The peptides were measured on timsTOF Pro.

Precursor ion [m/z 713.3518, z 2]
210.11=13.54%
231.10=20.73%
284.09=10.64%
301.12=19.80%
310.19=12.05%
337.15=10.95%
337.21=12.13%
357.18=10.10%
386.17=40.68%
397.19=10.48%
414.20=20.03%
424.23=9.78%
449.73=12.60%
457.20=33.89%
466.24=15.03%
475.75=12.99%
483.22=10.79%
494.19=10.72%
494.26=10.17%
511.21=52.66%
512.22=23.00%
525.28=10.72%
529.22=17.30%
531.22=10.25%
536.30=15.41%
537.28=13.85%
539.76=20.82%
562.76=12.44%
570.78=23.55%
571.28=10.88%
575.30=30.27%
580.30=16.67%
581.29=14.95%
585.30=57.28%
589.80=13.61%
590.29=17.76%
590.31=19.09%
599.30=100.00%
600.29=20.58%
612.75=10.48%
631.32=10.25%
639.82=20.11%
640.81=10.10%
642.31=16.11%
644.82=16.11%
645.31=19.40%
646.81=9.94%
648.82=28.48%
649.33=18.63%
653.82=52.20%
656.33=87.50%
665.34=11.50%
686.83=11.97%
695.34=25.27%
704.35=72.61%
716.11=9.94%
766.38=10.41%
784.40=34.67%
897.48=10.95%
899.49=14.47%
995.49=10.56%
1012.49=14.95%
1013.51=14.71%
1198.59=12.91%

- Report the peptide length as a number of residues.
  Residue count: 13.

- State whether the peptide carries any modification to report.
  The answer is no.

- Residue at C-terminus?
  Threonine, T.

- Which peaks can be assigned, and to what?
  y3 +HET at 386.17, y4 +A at 457.20, y5 +K at 585.30, y6 +A at 656.33, y7 +Q at 784.40, y8 +I at 897.48, y9 +D at 1012.49, y10^2 +Q at 570.78, y11^2 +G at 599.30, y12^2 +V at 648.82, b4 at 414.20, b5 +D at 529.22, b6 +I at 642.31, b12^2 at 653.82, y2-H2O at 231.10, y7-H2O at 766.38, y9-NH3 at 995.49, y11-H2O^2 at 590.29, y12-H2O^2 at 639.82, b5-H2O at 511.21, b11-H2O^2 at 580.30, b12-H2O^2 at 644.82, b12-NH3^2 at 645.31, parent-H2O^2 at 704.35, internal-GQD at 301.12, internal-QDI at 357.18, internal-KAHE at 466.24

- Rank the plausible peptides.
  - EVGQDIQAKAHET, probability 99%